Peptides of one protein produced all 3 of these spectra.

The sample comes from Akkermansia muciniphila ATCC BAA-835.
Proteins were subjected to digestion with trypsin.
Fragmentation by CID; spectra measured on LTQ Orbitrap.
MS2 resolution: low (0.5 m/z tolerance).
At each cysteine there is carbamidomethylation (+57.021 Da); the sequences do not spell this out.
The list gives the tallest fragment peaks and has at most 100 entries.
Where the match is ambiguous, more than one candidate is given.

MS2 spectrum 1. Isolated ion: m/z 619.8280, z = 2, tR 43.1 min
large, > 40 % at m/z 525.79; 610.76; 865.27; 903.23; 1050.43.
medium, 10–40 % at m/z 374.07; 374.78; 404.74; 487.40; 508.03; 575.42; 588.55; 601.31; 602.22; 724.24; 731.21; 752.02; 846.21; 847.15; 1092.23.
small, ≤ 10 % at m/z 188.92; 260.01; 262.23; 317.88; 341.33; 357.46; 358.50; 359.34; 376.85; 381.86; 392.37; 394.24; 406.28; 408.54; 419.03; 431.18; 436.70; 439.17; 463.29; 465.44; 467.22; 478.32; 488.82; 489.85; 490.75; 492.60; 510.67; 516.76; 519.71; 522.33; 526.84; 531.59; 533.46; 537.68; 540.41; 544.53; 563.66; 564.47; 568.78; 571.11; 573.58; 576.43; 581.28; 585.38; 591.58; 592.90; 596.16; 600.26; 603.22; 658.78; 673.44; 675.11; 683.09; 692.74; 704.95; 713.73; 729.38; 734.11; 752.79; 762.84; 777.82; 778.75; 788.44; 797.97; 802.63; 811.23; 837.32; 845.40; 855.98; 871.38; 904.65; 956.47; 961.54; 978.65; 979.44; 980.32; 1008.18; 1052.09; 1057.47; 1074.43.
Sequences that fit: {"STFGDMLINIK": "99%"}
Assignments: 260.01 -> y(2) +IK; 374.07 -> y(3) +N; 487.40 -> y(4) +I; 600.26 -> y(5) +L; 731.21 -> y(6) +M; 846.21 -> y(7) +D; 903.23 -> y(8) +G; 1050.43 -> y(9) +F; 525.79 -> y(9)^2; 188.92 -> b(2) +ST; 508.03 -> b(5) +FGD; 752.02 -> b(7) +ML; 865.27 -> b(8) +I; 1092.23 -> b(10) +NI; 317.88 -> b(3)-18; 374.78 -> b(4)-18; 734.11 -> b(7)-18; 847.15 -> b(8)-18; 1074.43 -> b(10)-18; 724.24 -> a(7); 610.76 -> parent-18^2

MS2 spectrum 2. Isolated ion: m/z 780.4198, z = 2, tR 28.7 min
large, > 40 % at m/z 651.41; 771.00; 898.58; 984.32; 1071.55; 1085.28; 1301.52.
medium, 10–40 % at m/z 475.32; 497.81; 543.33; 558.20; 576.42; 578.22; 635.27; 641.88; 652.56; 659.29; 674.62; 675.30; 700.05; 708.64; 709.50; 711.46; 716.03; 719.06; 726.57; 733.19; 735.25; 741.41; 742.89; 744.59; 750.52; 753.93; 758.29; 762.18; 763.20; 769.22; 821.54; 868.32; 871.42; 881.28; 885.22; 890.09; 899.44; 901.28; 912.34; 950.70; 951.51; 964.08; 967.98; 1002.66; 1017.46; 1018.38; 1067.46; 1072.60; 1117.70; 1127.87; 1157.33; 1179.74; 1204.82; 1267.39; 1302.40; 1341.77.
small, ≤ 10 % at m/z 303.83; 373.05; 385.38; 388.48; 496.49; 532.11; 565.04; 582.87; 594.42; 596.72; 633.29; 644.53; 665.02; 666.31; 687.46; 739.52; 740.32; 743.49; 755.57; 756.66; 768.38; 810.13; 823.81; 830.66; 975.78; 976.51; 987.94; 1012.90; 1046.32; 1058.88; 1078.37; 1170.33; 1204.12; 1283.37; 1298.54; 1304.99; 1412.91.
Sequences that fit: {"SGNPSDTLIVTSIQK": "99%"}
Assignments: 576.42 -> y(5); 675.30 -> y(6) +V; 901.28 -> y(8) +LI; 1301.52 -> y(12); 651.41 -> y(12)^2; 885.22 -> b(9); 984.32 -> b(10) +V; 1085.28 -> b(11) +T; 868.32 -> b(9)-17; 1267.39 -> b(13)-18; 558.20 -> b(6) or y(5)-18; 771.00 -> parent-18^2; 1302.40 -> y(12) isotope

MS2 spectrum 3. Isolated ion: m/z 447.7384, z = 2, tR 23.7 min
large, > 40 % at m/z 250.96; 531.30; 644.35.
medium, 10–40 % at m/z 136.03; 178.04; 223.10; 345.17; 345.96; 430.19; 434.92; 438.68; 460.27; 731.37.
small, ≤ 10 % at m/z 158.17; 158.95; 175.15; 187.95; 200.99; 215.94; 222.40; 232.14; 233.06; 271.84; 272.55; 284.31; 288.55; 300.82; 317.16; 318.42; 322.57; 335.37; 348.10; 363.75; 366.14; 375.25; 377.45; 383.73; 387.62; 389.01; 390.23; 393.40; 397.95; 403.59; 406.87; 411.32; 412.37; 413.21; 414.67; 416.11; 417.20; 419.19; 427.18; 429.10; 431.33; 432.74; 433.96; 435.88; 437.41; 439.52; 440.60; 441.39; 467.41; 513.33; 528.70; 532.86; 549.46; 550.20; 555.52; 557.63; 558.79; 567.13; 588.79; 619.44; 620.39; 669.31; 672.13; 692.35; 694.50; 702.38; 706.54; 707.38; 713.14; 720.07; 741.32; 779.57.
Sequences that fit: {"YSIADGIR": "99%"}
Assignments: 175.15 -> y(1) +R; 345.17 -> y(3) +GI; 460.27 -> y(4) +D; 531.30 -> y(5) +A; 644.35 -> y(6) +I; 322.57 -> y(6)^2; 731.37 -> y(7) +S; 250.96 -> b(2) +YS; 550.20 -> b(5) +IAD; 513.33 -> y(5)-18; 233.06 -> b(2)-18; 345.96 -> b(3)-18; 223.10 -> a(2); 438.68 -> parent-18^2

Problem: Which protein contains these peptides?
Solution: Type I restriction enzyme endonuclease subunit (Amuc_1913, B2UNL0).

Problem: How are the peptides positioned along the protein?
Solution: SGNPSDTLIVTSIQK (363-377), STFGDMLINIK (412-422), YSIADGIR (460-467).

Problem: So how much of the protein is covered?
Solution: Coverage by residue: 34 of 1039 (3%).